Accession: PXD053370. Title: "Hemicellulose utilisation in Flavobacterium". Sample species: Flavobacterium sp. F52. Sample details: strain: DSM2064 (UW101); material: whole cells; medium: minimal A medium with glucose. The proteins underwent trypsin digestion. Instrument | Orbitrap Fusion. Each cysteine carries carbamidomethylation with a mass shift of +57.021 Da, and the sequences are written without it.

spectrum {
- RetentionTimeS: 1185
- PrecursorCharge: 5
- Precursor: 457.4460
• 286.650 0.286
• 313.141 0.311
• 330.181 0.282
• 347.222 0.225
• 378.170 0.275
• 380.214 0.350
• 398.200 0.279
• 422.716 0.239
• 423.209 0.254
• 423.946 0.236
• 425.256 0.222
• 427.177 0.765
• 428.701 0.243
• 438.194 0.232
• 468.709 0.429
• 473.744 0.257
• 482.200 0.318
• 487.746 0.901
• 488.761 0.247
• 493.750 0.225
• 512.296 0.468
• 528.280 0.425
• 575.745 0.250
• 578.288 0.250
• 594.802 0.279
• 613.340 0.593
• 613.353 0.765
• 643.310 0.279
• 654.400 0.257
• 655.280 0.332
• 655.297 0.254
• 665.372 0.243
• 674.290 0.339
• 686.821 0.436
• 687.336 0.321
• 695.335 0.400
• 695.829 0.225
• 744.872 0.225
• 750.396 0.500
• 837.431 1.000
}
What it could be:
- KVHFLGLVSDGGVHSHTSHLR - highly likely
PTMs: none
Molecular formula: C101H159N33O28
Calculated monoisotopic mass: 2282.2032 Da
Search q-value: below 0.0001
Measured neutral mass: 2282.194 Da
Identified fragments: 425.256 [y3], 613.340 [y5], 750.396 [y6], 837.431 [y7], 487.746 [y8^2], 695.335 [y13^2], 744.872 [y14^2], 512.296 [b4], 528.280 [y9-H2O^2], 643.310 [y12-NH3^2], 686.821 [y13-NH3^2], 347.222 [b3-H2O], 665.372 [b6-NH3]